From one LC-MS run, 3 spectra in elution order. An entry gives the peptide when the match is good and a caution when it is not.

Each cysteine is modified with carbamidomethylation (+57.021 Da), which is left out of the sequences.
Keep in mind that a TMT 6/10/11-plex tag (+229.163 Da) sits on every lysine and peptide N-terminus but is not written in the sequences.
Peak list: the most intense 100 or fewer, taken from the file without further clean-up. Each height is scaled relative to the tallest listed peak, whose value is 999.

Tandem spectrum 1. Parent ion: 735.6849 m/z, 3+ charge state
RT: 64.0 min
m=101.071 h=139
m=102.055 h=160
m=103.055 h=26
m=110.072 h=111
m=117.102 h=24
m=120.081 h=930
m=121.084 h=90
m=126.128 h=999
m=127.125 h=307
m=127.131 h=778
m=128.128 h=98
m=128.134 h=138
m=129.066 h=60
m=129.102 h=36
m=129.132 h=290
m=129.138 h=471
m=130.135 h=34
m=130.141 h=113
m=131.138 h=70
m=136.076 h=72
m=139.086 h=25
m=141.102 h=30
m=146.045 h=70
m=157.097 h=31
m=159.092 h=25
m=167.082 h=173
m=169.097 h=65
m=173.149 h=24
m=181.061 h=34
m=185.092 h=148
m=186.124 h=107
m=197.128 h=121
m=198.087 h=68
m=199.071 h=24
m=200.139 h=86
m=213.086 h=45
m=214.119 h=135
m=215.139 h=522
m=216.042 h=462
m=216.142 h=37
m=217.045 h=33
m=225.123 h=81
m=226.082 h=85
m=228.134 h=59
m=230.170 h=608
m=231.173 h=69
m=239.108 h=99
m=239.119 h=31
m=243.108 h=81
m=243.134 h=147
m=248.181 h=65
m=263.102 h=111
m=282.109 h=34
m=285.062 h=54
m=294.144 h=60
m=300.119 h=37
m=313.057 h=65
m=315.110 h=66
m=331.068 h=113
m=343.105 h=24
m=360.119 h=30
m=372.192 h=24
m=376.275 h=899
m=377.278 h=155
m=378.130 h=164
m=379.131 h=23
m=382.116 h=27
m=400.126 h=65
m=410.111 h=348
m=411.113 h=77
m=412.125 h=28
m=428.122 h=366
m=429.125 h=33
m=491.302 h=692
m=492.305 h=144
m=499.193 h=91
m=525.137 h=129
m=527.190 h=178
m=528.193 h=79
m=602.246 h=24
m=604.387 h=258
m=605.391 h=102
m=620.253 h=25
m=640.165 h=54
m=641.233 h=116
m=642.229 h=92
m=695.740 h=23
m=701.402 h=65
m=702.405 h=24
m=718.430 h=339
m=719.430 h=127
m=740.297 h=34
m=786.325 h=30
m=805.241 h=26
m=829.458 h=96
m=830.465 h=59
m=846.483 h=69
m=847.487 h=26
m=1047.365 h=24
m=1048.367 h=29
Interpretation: no peptide assigned

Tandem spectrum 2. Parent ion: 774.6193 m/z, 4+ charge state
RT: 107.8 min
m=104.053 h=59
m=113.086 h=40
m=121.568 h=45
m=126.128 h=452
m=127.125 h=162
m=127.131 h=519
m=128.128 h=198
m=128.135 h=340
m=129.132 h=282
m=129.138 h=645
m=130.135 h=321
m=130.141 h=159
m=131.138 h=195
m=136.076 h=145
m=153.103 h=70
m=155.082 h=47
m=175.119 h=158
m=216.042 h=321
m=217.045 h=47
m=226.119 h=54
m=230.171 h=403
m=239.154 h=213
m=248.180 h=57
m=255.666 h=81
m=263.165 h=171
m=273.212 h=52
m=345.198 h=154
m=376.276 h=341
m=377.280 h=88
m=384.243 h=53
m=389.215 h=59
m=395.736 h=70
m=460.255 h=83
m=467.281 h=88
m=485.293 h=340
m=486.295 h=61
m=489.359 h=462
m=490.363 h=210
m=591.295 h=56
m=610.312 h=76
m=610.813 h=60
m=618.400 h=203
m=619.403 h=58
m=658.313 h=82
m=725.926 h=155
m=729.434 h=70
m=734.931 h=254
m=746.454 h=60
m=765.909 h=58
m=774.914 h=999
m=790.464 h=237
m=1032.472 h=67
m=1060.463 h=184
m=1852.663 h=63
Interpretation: none found

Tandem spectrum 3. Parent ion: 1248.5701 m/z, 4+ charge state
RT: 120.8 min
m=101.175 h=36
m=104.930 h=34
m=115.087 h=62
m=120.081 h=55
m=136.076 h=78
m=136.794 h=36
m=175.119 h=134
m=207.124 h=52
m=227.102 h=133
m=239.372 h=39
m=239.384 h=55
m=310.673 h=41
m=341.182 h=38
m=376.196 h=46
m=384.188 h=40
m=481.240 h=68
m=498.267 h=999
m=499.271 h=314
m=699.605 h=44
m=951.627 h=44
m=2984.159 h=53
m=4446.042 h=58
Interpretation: unknown

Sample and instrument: The sample under study is from Homo sapiens. The study examines tyrosine kinase signaling networks downstream of HER2 inhibition in HER2-positive breast cancer cells, using a HER2-targeting DARPin, to look for a common adaptive response program. Phosphotyrosine peptides were enriched and quantified label-free by LC-MS. Experimental condition: material: epithelial cells; health: HER2-positive breast cancer; extract: phosphotyrosine immunoprecipitation and IMAC phosphopeptide enrichment. The enzyme used for digestion was trypsin. The fragmentation method was HCD, and the measurements were made on Q Exactive.